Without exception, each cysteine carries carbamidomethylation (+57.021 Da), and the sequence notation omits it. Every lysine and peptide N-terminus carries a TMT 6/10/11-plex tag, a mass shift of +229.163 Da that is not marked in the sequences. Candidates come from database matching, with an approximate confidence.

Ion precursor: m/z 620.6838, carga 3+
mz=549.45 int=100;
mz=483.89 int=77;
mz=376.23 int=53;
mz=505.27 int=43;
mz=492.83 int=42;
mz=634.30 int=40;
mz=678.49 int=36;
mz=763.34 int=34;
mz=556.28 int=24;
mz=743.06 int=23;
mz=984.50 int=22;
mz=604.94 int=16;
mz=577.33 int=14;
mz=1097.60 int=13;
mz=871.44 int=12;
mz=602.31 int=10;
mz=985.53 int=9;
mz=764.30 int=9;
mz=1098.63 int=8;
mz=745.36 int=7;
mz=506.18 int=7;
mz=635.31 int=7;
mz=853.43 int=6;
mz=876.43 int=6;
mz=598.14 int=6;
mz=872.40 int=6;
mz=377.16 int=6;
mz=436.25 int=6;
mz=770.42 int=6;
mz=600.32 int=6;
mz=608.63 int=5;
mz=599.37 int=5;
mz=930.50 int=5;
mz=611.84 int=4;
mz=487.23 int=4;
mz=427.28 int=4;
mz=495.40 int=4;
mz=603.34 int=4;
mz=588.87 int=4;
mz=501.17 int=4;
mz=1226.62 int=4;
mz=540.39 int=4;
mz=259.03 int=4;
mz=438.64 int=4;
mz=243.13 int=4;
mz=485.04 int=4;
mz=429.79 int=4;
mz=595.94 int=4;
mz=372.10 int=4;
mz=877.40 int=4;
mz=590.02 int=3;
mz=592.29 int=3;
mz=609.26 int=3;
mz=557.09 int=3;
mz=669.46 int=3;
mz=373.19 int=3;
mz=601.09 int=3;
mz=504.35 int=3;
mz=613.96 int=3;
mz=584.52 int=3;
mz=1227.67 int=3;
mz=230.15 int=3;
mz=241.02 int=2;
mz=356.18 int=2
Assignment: GLSDPATLLEEEK
How sure: secure
Modified residues: only the fixed ones | Formula: C76[13C]8H140N16[15N]2O28 | Precursor mass error: +0.1 ppm | Share of listed intensity explained: 80% | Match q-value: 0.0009 | Protein's organism: Mus musculus | Neutral mass: 1859.030 Da
Explained peaks: 549.45 is b9++, 483.89 is b8-H2O++, 376.23 is y1, 505.27 is y2, 492.83 is b8++, 634.30 is y3, 678.49 is b11++, 763.34 is y4, 743.06 is b12++, 984.50 is b8, 604.94 is b10-H2O++, 1097.60 is b9, 871.44 is b7, 602.31 is b4, 985.53 is b8 isotope, 764.30 is y4 isotope, 1098.63 is b9 isotope, 745.36 is y4-H2O, 506.18 is y2 isotope, 635.31 is y3 isotope, 853.43 is b7-H2O, 876.43 is y5, 872.40 is b7 isotope, 377.16 is y1 isotope, 436.25 is b7++, 770.42 is b6, 495.40 is y6++, 603.34 is b4 isotope, 1226.62 is b10, 877.40 is y5 isotope, 1227.67 is b10 isotope

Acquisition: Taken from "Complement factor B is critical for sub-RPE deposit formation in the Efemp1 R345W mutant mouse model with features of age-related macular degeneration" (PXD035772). Source species: Mus musculus. enzyme=trypsin. Acquisition details: instrument Orbitrap Fusion Lumos, fragmentation CID. MS2 resolution: low (0.5 m/z tolerance).